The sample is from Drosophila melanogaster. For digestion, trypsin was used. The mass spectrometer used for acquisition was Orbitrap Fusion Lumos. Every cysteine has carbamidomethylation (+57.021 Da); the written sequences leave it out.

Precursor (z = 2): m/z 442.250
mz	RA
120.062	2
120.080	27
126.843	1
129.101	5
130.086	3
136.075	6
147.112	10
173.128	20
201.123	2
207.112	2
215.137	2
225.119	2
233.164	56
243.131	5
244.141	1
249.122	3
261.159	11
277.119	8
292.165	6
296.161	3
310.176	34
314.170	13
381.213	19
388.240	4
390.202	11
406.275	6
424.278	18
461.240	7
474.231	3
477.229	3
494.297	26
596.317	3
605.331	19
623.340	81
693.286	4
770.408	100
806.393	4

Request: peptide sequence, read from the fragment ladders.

Since the precursor at m/z 442.250 has charge 2+, its neutral mass is 882.485 Da.

In the y series, reading runs from the C-terminus and begins at water plus a proton (19.018):
y1 147.112: +128.094 = K
y2 310.176: +163.064 = Y
y3 381.213: +71.037 = A
y4 494.297: +113.084 = L/I
y5 623.340: +129.043 = E
y6 770.408: +147.068 = F
Remaining mass between the last y ion and MH+: 113.08 = L/I

Reading the b ions from the N-terminus, with a proton (1.007) as the start:
b2 261.159: +260.152 = a gap that may be F + L/I (this step gives no order)
b3 390.202: +129.043 = E

The matched peptide is LFELAYK, calculated mass 882.485 Da. The ladders do not distinguish L from I.

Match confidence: 0.99
Peak assignments: 770.408 = y6; 623.340 = y5; 233.164 = a2; 310.176 = y2; 120.080 = imm. F; 494.297 = y4; 381.213 = y3; 605.331 = y5-H2O; 314.170 = internal ELA; 390.202 = b3; 261.159 = b2; 147.112 = y1; 277.119 = internal FE; 461.240 = internal FELA; 136.075 = imm. Y; 292.165 = y2-H2O; 243.131 = internal EL; 129.101 = y1-H2O; 130.086 = y1-NH3; 296.161 = internal ELA-H2O; 249.122 = internal FE-CO; 215.137 = internal EL-CO